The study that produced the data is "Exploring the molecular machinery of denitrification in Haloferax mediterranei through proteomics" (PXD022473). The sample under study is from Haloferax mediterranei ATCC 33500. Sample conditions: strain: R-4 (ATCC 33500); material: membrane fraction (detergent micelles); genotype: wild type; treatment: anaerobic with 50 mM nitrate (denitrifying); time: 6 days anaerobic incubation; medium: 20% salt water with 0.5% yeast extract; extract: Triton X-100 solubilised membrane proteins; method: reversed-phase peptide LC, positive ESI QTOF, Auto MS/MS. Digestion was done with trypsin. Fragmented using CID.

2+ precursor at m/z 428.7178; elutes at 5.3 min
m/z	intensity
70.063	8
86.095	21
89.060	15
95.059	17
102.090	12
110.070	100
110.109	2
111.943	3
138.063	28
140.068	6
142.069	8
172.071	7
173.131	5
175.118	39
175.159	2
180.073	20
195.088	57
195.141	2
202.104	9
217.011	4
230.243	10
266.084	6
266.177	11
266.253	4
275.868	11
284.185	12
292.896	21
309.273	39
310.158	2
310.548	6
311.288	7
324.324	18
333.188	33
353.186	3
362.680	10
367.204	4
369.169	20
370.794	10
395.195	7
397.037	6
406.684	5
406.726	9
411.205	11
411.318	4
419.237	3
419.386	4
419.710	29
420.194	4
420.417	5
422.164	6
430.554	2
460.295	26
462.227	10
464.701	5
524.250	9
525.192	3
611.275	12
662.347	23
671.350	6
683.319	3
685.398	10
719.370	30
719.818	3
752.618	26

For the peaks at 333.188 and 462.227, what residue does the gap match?
The difference is 129.039, which corresponds to glutamate (E), residue mass 129.043.

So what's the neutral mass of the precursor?
855.421 Da, the result of (m/z minus 1.00728) times 2.

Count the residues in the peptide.
The peptide is 8 residues long.

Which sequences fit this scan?
HGSLESAR
ID confidence: near certain

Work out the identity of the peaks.
175.118: y1+; 333.188: y3+; 462.227: y4+; 662.347: y6+; 719.370: y7+; 195.088: b2+; 524.250: b5+; 611.275: b6+; 419.710: prec-H2O++; 86.095: L/I immonium; 110.070: H immonium